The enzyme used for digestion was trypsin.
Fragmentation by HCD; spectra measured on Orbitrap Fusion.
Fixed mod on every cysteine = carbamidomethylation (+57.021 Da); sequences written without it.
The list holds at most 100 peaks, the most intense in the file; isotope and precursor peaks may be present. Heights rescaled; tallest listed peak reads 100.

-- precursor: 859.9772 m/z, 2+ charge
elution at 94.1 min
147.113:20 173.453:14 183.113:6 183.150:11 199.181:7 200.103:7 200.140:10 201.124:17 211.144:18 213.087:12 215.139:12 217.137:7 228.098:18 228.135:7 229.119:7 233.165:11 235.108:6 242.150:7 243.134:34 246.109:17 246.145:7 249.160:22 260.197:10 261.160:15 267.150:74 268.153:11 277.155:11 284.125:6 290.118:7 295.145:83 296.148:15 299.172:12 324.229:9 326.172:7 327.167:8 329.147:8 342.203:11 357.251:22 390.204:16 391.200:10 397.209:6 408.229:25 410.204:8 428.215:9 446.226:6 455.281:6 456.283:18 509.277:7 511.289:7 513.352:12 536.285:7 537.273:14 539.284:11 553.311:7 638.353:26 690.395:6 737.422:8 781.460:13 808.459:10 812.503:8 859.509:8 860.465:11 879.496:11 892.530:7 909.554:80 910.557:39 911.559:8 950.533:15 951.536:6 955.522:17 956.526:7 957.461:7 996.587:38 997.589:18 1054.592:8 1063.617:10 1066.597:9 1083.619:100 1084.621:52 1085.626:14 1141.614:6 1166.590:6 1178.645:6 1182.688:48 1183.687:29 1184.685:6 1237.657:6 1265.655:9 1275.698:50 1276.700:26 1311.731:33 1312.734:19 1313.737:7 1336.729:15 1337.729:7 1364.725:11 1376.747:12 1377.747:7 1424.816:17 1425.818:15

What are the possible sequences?
FFLEVSSPGLERPLK (0.99)

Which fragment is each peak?
147.113 -> y1 +K, 260.197 -> y2 +L, 357.251 -> y3 +P, 513.352 -> y4 +R, 812.503 -> y7 +GLE, 909.554 -> y8 +P, 455.281 -> y8++, 996.587 -> y9 +S, 1083.619 -> y10 +S, 1182.688 -> y11 +V, 1311.731 -> y12 +E, 1424.816 -> y13 +L, 295.145 -> b2 +FF, 408.229 -> b3 +L, 537.273 -> b4 +E, 892.530 -> y8-NH3, 1066.597 -> y10-NH3, 267.150 -> a2, 509.277 -> a4, 183.150 -> internal PL-CO, 201.124 -> internal EV-CO, 211.144 -> internal PL, 215.139 -> internal LE-CO, 229.119 -> internal EV, 233.165 -> internal FL-CO, 243.134 -> internal LE, 261.160 -> internal FL, 329.147 -> internal SSPG, 342.203 -> internal LEV, 390.204 -> internal FLE, 397.209 -> internal PGLE, 553.311 -> internal PGLER, 268.153 -> a2 13C, 296.148 -> b2 13C, 910.557 -> y8 13C, 911.559 -> y8 13C2, 997.589 -> y9 13C, 1084.621 -> y10 13C, 1085.626 -> y10 13C2, 1183.687 -> y11 13C, 1184.685 -> y11 13C2, 1312.734 -> y12 13C, 1313.737 -> y12 13C2, 1425.818 -> y13 13C
Further peaks fit a co-eluting peptide: SGTVTPDIAAAVSEFKK (2+, m/z 860.96): 246.109 -> b3, 446.226 -> b5, 638.353 -> y5, 737.422 -> y6, 808.459 -> y7, 879.496 -> y8, 950.533 -> y9, 1063.617 -> y10, 1178.645 -> y11, 1275.698 -> y12, 1376.747 -> y13